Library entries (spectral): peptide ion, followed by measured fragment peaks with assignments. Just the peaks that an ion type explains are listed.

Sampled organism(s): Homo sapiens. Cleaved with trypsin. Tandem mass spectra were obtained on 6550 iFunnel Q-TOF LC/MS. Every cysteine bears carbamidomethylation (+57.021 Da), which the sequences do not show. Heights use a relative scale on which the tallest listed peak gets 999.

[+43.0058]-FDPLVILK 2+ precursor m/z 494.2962
```text
120.080 ... 442 (F immonium)
163.085 ... 439 (a1)
191.081 ... 829 (b1)
260.197 ... 74 (y2)
341.746 ... 999 (y6^2)
472.347 ... 144 (y4)
682.482 ... 899 (y6)
797.514 ... 441 (y7)
```
Confidence: fairly high